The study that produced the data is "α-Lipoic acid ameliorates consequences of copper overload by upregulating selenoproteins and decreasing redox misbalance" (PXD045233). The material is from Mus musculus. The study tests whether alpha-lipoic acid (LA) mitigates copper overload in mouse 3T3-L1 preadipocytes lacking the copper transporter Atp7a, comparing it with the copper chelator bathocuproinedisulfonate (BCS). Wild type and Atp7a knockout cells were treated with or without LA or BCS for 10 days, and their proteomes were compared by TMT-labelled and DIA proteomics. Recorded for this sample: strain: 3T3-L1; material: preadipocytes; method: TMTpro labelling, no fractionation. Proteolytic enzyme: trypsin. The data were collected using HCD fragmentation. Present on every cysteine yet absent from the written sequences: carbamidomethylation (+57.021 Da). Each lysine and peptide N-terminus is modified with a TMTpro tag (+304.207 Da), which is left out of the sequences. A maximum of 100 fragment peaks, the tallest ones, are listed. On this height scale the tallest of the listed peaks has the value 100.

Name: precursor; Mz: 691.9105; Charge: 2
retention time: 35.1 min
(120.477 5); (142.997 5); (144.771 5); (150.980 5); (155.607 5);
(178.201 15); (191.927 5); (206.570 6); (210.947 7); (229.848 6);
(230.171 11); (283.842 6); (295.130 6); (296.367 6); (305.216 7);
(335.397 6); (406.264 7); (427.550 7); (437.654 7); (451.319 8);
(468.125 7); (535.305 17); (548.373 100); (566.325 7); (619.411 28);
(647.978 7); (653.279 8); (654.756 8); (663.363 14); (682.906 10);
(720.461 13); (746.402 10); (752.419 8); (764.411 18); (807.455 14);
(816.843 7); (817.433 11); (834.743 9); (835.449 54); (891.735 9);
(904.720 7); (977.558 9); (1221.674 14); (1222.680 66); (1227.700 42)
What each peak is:
m/z 451.319: y1+
m/z 548.373: y2+
m/z 619.411: y3+
m/z 720.461: y4+
m/z 977.558: y6+
m/z 406.264: b1+
m/z 535.305: b2+
m/z 663.363: b3+
m/z 764.411: b4+
m/z 835.449: b5+
m/z 746.402: b4-H2O+
m/z 817.433: b5-H2O+
m/z 807.455: a5+
m/z 682.906: prec-H2O++
m/z 305.216: whole tag
Suggested sequence: TEQTAPK
Confidence: very high, 99%
PTMs: only the fixed ones
Chemical formula: C48[13C]14H105N11[15N]4O19
Precursor mass error: +0.2 ppm
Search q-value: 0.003
Measured neutral mass: 1381.806 Da
Specificity: one end was not made by the enzyme
Residues whose order the peaks leave open: none